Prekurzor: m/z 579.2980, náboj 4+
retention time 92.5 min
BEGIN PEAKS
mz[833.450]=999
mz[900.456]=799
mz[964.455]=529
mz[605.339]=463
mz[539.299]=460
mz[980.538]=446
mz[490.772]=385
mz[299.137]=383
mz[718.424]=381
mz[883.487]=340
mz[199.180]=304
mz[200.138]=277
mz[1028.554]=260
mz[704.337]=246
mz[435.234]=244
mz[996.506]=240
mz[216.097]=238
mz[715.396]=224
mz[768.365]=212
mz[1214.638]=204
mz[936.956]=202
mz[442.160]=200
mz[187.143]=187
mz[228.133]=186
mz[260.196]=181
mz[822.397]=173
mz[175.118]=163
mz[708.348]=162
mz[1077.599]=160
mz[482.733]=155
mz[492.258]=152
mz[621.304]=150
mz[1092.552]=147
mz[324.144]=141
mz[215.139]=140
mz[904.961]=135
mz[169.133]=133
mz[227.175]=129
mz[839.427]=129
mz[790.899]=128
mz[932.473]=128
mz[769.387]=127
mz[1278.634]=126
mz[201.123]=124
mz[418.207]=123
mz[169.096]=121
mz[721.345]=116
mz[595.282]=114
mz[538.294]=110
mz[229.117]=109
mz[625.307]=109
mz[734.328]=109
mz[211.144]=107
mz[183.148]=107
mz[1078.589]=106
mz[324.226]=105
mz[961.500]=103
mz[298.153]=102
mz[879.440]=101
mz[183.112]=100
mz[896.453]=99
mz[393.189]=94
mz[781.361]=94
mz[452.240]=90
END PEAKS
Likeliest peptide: LTNLDLTQHWKPVM(ox)EVMSR
Confidence: 0.99
Elemental formula: C101H164N28O30S2
Intensity explained: 30%
Bond coverage: 11 of 18
Residues whose order the peaks leave open: L1-T2, N3-L4, L6-Q8, P12-M14, M17-S18
Peak annotations:
900.456 → y8-CH4SO
964.455 → y8
1028.554 → y9-CH4SO
704.337 → y6-CH4SO
1214.638 → y10-CH4SO
936.956 → y15²⁺
187.143 → a2
175.118 → y1
708.348 → y11²⁺
482.733 → y8²⁺
492.258 → y4
621.304 → y5
1092.552 → y9
215.139 → b2
904.961 → y15-CH4SO²⁺
1278.634 → y10
961.500 → b16²⁺
879.440 → y14²⁺
393.189 → y3
Probable second peptide in the scan: YYDLGLPYR/2 at m/z 580.29, with y3 435.234, b3 442.160, y5 605.339, y6 718.424, b7 822.397, y7 833.450, y8 996.506

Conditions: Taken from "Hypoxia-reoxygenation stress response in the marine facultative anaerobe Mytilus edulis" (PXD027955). The sample was taken from Mytilus edulis. Conditions of this sample: material: digestive gland mitochondria; extract: phosphoprotein enrichment; treatment: normoxic control. The digestion used trypsin. Spectrometer: Q Exactive.